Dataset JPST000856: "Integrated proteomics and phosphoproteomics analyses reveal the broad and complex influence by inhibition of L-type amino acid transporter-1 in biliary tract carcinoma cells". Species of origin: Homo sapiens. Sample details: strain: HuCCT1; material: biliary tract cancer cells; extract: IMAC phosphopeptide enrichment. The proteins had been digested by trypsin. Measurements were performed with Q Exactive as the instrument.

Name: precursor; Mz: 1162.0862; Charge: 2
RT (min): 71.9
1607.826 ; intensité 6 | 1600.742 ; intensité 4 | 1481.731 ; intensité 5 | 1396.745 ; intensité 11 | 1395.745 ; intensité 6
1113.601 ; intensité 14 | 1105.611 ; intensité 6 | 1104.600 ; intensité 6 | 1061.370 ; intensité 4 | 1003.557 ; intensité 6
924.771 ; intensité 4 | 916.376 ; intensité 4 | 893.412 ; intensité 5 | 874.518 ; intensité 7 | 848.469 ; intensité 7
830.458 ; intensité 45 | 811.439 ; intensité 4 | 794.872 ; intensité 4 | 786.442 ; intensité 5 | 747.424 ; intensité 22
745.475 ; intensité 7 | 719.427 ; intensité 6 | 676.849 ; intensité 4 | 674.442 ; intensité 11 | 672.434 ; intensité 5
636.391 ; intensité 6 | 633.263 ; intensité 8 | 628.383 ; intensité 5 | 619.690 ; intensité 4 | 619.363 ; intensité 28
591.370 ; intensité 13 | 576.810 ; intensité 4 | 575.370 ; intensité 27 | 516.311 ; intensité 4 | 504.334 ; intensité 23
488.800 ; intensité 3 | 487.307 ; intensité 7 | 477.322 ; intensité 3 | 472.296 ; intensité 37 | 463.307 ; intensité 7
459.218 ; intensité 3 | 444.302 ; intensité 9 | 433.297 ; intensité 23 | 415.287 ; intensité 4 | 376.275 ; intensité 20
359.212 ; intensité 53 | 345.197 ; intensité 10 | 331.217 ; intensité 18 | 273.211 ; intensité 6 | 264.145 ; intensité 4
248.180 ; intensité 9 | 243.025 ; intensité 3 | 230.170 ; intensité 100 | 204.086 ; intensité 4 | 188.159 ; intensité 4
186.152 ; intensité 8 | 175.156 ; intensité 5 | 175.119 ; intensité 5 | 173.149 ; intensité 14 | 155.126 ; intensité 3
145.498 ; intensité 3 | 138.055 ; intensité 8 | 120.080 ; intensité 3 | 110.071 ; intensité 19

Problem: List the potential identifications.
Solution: (+229.16)-ELFQT(+79.97)PGHTEEAVAAGK(+229.16)
Assignment confidence: 98%

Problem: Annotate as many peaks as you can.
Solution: 376.275 (y_1), 433.297 (y_2), 504.334 (y_3), 575.370 (y_4), 674.442 (y_5), 745.475 (y_6), 874.518 (y_7), 1003.557 (y_8), 1104.600 (y_9), 1395.745 (y_12), 359.212 (b_1), 472.296 (b_2), 619.363 (b_3), 747.424 (b_4), 415.287 (y_2-H2O), 487.307 (y_3-NH3), 830.458 (b_5-H3PO4), 331.217 (a_1), 444.302 (a_2), 591.370 (a_3), 719.427 (a_4), 110.071 (Imm-H), 120.080 (Imm-F), 230.170 (intact tag), 1105.611 (y_9 isotope)